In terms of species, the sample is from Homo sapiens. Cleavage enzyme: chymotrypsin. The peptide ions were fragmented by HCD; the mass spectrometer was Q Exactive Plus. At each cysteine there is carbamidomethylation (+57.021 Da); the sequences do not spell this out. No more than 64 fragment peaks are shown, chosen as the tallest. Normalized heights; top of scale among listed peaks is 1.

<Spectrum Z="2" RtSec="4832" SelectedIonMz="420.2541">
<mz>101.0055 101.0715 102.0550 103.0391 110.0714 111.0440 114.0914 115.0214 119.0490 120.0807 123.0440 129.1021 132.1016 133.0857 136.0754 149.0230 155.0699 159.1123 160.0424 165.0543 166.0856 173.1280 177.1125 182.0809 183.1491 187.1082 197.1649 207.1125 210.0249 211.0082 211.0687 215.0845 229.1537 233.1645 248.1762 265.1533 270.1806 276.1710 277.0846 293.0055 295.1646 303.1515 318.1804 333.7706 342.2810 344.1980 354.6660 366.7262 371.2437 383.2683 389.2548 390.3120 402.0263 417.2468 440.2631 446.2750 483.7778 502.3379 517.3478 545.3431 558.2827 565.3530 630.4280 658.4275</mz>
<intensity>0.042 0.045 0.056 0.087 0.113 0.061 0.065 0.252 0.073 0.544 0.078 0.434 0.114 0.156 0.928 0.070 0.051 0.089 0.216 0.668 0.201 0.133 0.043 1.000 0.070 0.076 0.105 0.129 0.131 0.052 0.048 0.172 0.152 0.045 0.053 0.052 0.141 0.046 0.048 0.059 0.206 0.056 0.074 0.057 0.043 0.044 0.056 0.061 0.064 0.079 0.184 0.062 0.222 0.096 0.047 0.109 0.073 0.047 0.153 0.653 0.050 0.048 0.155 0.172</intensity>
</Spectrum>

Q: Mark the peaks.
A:
182.0809	y1
295.1646	y2
276.1710	b2
389.2548	b3
446.2750	b4
545.3431	b5
658.4275	b6
371.2437	b3-H2O
248.1762	a2
517.3478	a5
630.4280	a6
270.1806	internal-IGV
318.1804	internal-FIG
417.2468	internal-FIGV
120.0807	F immonium
136.0754	Y immonium

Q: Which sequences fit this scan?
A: {"KFIGVLY": "high, 99%"}

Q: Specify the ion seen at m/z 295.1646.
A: mz=295.1646; ion=y2; description=the last 2 residues (LY), charge 1+